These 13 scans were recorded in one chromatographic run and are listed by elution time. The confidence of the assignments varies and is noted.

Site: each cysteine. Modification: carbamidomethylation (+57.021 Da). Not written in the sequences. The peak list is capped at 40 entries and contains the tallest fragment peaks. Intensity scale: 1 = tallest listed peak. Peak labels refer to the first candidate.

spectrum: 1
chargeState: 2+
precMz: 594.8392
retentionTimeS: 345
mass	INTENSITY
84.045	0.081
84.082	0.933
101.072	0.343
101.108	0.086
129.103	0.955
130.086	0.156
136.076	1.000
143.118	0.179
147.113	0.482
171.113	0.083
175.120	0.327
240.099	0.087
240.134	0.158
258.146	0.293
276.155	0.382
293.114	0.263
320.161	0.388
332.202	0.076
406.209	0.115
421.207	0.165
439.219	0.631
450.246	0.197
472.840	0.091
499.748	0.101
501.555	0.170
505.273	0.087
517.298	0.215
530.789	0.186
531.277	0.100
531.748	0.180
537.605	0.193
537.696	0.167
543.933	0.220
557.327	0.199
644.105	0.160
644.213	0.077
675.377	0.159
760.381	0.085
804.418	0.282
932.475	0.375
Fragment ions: y1 at 175.120, y4 at 406.209, y5 at 505.273, y7 at 675.377, y8 at 804.418, y9 at 932.475, y10++ at 530.789, a1 at 101.108, E-H2O immonium at 84.045, K-NH3 immonium at 84.082, Q immonium at 101.072
Proposed peptide: KKQEGIVGSSR (0.99)
PTMs: none
Matched intensity: 29%
Bond coverage: 7 of 10
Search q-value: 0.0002
Organism: Mus musculus
Neutral mass: 1187.664 Da

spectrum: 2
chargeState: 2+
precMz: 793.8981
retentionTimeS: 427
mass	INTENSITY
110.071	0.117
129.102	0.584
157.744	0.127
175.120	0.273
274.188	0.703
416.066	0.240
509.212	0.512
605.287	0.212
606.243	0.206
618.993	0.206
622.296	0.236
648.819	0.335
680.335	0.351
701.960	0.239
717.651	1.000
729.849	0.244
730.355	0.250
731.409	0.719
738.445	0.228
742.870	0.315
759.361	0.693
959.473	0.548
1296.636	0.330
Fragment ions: y1 at 175.120, y4 at 509.212, y5 at 622.296, y6 at 759.361, y8 at 959.473, y13++ at 729.849, H immonium at 110.071, y13++ M+1 at 730.355
Proposed peptide: KYAAGHTVHLSSCR (0.90)
PTMs: only the fixed ones
Matched intensity: 33%
Bond coverage: 6 of 13
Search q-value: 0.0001
Organism: Mus musculus
Neutral mass: 1585.782 Da

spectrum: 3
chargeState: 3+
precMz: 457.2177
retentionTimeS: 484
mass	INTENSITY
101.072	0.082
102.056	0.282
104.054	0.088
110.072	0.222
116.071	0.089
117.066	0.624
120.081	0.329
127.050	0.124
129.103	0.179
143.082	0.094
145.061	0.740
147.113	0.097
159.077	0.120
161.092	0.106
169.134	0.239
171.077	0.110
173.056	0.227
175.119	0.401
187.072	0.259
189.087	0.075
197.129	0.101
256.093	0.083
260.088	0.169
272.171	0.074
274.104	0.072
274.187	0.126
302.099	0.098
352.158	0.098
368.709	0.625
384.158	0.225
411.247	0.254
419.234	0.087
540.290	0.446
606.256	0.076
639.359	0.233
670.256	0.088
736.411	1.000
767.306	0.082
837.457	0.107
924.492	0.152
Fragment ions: y1 at 175.119, y2 at 274.187, y3 at 411.247, y4 at 540.290, y5 at 639.359, y6 at 736.411, y6++ at 368.709, y7 at 837.457, y7++ at 419.234, y8 at 924.492, b2 at 145.061, b3 at 260.088, b2-H2O at 127.050, a2 at 117.066, internal GE-CO at 159.077, internal ST-CO at 161.092, internal PV-CO at 169.134, internal ST-H2O at 171.077, internal GD at 173.056, internal GE at 187.072, internal ST at 189.087, internal PV at 197.129, internal GES-H2O at 256.093, internal GES at 274.104, internal DGE at 302.099, E immonium at 102.056, H immonium at 110.072
Proposed peptide: SGDGESTPVEHVR (0.99)
PTMs: none
Matched intensity: 82%
Bond coverage: 10 of 12
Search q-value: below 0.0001
Organism: Mus musculus
Neutral mass: 1368.631 Da

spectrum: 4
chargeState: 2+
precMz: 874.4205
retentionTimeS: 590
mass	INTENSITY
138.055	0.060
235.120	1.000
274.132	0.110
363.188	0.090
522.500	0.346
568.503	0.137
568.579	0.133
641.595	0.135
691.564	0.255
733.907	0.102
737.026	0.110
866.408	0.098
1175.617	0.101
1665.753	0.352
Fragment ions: y3 at 363.188, b2 at 235.120
Proposed peptide: HPTGAGSQGLQTSYSEK (0.60)
Neutral mass: 1746.826 Da

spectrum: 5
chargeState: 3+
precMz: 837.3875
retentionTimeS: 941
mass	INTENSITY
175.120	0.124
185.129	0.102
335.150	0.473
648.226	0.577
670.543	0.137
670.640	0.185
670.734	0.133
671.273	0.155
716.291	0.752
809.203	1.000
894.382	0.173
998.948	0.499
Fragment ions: y1 at 175.120, y2 at 335.150, y8 at 894.382, y17++ at 998.948, b2 at 185.129
Proposed peptide: ALQSNPSERENVQYSSVNGDCR (0.60)
Neutral mass: 2509.141 Da

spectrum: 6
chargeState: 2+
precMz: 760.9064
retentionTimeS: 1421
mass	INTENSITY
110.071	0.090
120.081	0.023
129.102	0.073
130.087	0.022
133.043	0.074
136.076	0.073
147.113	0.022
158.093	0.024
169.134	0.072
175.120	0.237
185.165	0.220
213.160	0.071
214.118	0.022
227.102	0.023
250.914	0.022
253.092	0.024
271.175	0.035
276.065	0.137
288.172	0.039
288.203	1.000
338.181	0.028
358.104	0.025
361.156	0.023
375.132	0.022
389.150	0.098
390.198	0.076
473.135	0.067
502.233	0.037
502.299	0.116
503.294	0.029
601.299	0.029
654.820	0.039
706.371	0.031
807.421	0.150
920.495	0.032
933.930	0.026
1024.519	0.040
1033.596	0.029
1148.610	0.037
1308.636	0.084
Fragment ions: y1 at 147.113, y3 at 390.198, y6 at 706.371, y7 at 807.421, y8 at 920.495, y9 at 1033.596, y10 at 1148.610, y11 at 1308.636, y11++ at 654.820, b2 at 213.160, b5 at 601.299, y1-H2O at 129.102, y1-NH3 at 130.087, a2 at 185.165, internal VCD at 375.132, internal CDL at 389.150, internal CDLI at 502.233, C(cam) immonium at 133.043
Proposed peptide: LVCDLITSTKNEK (0.99)
PTMs: only the fixed ones
Matched intensity: 35%
Bond coverage: 8 of 12
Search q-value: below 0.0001
Organism: Mus musculus
Neutral mass: 1519.798 Da

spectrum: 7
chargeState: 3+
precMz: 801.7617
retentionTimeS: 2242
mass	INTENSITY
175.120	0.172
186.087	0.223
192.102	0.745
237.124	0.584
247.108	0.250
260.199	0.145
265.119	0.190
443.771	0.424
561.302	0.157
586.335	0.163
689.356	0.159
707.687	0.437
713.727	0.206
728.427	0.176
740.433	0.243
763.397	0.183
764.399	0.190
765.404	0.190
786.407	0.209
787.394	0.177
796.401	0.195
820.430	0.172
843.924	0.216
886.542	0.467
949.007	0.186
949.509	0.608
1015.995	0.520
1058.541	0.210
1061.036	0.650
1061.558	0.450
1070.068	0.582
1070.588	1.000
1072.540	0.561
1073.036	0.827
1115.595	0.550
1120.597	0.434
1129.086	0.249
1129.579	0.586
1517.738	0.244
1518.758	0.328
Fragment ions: y2 at 260.199, y7 at 886.542, y7++ at 443.771, y10++ at 586.335, y14++ at 820.430, y16++ at 949.007, y18++ at 1070.068, y19++ at 1120.597, b2 at 265.119, b6 at 764.399, b13 at 1517.738, b17++ at 1015.995, b18++ at 1072.540, b19++ at 1129.086, y13-NH3++ at 763.397, y18-NH3++ at 1061.558, b2-H2O at 247.108, a2 at 237.124, b6 M+1 at 765.404, b18++ M+1 at 1073.036, b19++ M+1 at 1129.579
Proposed peptide: YTLETRPNQEGIDVREELLK (0.90)
PTMs: none
Matched intensity: 53%
Bond coverage: 9 of 19
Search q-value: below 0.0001
Organism: Mus musculus
Neutral mass: 2402.263 Da

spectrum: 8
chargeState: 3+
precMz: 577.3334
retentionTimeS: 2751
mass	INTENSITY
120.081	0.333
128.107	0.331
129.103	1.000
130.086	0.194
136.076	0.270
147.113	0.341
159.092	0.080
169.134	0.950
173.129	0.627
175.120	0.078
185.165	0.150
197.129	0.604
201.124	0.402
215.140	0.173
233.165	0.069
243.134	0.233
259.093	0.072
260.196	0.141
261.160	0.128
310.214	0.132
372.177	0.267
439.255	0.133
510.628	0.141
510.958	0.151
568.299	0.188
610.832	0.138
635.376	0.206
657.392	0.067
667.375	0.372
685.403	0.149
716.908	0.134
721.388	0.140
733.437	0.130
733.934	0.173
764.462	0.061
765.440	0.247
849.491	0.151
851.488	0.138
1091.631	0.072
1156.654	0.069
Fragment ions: y1 at 147.113, y2 at 260.196, y7 at 721.388, y8 at 849.491, y10 at 1091.631, y11++ at 610.832, y12++ at 667.375, y13++ at 716.908, y14++ at 765.440, y14+++ at 510.628, b2 at 201.124, y1-H2O at 129.103, y1-NH3 at 130.086, y7-CH4SO at 657.392, y11-CH4SO at 1156.654, y12-CH4SO++ at 635.376, y14-CH4SO++ at 733.437, a2 at 173.129, internal PVL at 310.214, internal LEE at 372.177, internal PVLE at 439.255, internal PVLEE at 568.299, y14+++ M+1 at 510.958, y14-CH4SO++ M+1 at 733.934
Proposed peptide: VTPVLEEIKAM(ox)ATAIK (0.99)
PTMs: oxidation on M11
Matched intensity: 60%
Bond coverage: 9 of 15
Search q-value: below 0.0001
Organism: Mus musculus
Neutral mass: 1728.978 Da

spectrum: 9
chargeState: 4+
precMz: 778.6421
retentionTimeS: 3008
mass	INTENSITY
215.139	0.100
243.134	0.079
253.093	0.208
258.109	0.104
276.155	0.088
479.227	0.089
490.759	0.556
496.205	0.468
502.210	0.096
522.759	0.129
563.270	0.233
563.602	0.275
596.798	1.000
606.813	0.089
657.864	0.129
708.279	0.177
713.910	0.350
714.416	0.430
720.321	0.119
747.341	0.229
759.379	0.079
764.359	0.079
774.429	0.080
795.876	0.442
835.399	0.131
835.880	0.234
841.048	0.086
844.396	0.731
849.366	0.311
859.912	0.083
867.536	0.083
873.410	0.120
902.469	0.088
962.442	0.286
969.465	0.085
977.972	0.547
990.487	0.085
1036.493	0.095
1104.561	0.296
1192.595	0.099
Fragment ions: y8++ at 490.759, y10 at 1192.595, y10++ at 596.798, y13++ at 747.341, y14++ at 795.876, y15++ at 844.396, y15+++ at 563.270, y18++ at 977.972, y15-H2O++ at 835.399, y15-NH3++ at 835.880, y18-NH3++ at 969.465, internal IT at 215.139, internal HD at 253.093, internal PPGED at 496.205, y15+++ M+1 at 563.602
Proposed peptide: IPAYFITVHDPAVPPGEDPDGRYWVSGR (0.60)
Neutral mass: 3110.539 Da

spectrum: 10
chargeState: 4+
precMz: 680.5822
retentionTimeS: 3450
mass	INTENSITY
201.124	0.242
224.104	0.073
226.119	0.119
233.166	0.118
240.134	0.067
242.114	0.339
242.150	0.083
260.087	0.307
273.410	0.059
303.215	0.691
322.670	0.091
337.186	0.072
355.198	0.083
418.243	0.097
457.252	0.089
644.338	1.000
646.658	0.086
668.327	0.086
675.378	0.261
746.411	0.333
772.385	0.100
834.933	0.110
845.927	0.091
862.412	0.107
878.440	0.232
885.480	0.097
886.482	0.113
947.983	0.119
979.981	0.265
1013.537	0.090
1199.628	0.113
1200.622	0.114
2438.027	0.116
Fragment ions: y2 at 303.215, y3 at 418.243, y5 at 644.338, y5++ at 322.670, y7 at 885.480, y8 at 1013.537, y9 at 1199.628, y16++ at 979.981, b3 at 260.087, y16-CH4SO++ at 947.983, internal SL at 201.124, internal PGS-H2O at 224.104, internal QP at 226.119, internal PGS at 242.114, internal QL at 242.150, internal PGSL at 355.198, y9 M+1 at 1200.622
Proposed peptide: SGDPGSLFGFSLAM(ox)HWQLQPEDKR (0.90)
PTMs: oxidation on M14
Matched intensity: 66%
Bond coverage: 8 of 23
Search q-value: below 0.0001
Organism: Mus musculus
Neutral mass: 2718.300 Da

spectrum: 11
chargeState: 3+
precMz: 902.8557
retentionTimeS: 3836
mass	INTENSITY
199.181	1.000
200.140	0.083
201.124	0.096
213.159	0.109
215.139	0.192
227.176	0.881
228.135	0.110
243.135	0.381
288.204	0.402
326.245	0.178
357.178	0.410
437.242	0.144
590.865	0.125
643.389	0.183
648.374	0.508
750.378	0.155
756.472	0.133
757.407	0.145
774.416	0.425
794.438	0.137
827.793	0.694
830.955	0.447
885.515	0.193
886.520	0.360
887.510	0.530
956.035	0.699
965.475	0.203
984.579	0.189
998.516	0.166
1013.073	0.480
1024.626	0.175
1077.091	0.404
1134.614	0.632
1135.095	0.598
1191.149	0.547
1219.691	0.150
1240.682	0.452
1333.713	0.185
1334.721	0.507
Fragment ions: y10 at 1024.626, y11++ at 590.865, y12++ at 648.374, y14++ at 774.416, y15++ at 830.955, y16++ at 887.510, y17++ at 956.035, y19++ at 1077.091, y20++ at 1134.614, y21++ at 1191.149, y21+++ at 794.438, y22++ at 1240.682, b2 at 227.176, b3 at 326.245, a2 at 199.181, internal IV at 213.159, internal EI-CO at 215.139, internal EI at 243.135
Proposed peptide: LIVLDEIHLLHDDRGPVLEALVAR (0.90)
PTMs: none
Matched intensity: 58%
Bond coverage: 11 of 23
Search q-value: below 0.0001
Organism: Mus musculus
Neutral mass: 2705.545 Da

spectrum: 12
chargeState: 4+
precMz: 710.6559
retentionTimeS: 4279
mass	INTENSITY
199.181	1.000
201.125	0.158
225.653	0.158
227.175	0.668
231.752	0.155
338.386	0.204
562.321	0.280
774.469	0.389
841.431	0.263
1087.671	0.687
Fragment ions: y5 at 562.321, y7 at 774.469, y10 at 1087.671, b2 at 227.175, a2 at 199.181, internal SL at 201.125
Proposed peptide: ILASLDSVQHFLTNNVSLIVIGETKK (0.60)
Neutral mass: 2838.594 Da

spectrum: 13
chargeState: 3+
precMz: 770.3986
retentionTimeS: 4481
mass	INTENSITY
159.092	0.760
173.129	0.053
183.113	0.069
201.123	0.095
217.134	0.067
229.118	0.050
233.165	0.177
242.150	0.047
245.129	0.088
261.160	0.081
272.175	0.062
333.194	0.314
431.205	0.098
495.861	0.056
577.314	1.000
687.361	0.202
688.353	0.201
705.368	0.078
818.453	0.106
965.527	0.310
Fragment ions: y2 at 333.194, y4 at 577.314, y5 at 705.368, y6 at 818.453, y7 at 965.527, b2 at 201.123, y5-NH3 at 688.353, b2-H2O at 183.113, a2 at 173.129, internal PF-CO at 217.134, internal LD at 229.118, internal LF-CO at 233.165, internal IQ at 242.150, internal PF at 245.129, internal LF at 261.160, internal PFW at 431.205, W immonium at 159.092
Proposed peptide: VTLDATGNEGSWLFIQPFWK (0.90)
PTMs: none
Matched intensity: 92%
Bond coverage: 6 of 19
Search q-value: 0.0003
Organism: Mus musculus
Neutral mass: 2308.174 Da

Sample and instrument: Sample organism: Mus musculus. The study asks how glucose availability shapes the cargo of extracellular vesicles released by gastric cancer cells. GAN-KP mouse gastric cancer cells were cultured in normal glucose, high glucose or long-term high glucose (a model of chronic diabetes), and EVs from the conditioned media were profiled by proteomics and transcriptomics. Experimental condition: strain: GAN-KP gastric cancer cells; material: extracellular vesicles from conditioned medium. Proteins were subjected to digestion with trypsin. Run on Q Exactive.